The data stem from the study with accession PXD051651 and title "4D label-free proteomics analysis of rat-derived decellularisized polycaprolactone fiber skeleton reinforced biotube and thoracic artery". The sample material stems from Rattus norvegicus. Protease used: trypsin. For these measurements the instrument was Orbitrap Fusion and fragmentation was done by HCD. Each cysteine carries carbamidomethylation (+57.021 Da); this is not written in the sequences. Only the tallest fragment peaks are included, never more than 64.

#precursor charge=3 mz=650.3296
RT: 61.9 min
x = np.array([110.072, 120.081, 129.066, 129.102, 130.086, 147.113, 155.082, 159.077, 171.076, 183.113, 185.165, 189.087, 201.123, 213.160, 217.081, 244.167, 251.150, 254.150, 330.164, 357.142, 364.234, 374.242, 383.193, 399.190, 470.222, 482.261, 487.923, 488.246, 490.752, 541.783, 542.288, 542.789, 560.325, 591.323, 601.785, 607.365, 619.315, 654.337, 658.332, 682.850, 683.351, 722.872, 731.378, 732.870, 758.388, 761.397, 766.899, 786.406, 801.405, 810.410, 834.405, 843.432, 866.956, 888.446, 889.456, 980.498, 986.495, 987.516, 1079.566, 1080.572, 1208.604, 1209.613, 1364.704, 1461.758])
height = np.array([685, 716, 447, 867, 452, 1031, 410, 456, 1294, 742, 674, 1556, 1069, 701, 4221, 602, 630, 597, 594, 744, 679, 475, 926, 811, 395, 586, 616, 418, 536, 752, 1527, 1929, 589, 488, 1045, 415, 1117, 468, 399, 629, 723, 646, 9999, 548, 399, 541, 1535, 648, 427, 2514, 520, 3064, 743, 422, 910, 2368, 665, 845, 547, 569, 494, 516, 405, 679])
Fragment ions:
147.113	y1
374.242	y3
560.325	y4
786.406	y6
843.432	y7
980.498	y8
490.752	y8^2
1079.566	y9
1208.604	y10
654.337	y11^2
1364.704	y12
682.850	y12^2
1461.758	y13
731.378	y13^2
766.899	y14^2
810.410	y15^2
866.956	y16^2
217.081	b2
330.164	b3
129.102	y1-H2O
130.086	y1-NH3
722.872	y13-NH3^2
758.388	y14-NH3^2
801.405	y15-H2O^2
399.190	b4-H2O
470.222	b5-H2O
189.087	a2
155.082	int. PG
159.077	int. SA
183.113	int. IS-H2O
201.123	int. IS
254.150	int. PGV
383.193	int. PGVE
482.261	int. PGVEV
110.072	imm. H
683.351	y12^2 13C
1080.572	y9 13C
1209.613	y10 13C
Putative IDs:
1) TDISAPGVEVHGPEWNLK - secure, 99%
Formula: C87H133N23O28
Mass error: -1.1 ppm
Matched intensity: 69%
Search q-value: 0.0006
Protein: AHNAK nucleoprotein (Ahnak, A0ABK0LFP9)
Taxon: Rattus norvegicus
Measured neutral mass: 1947.967 Da
Order taken from the database: T1-D2, P13-E14, N16-L17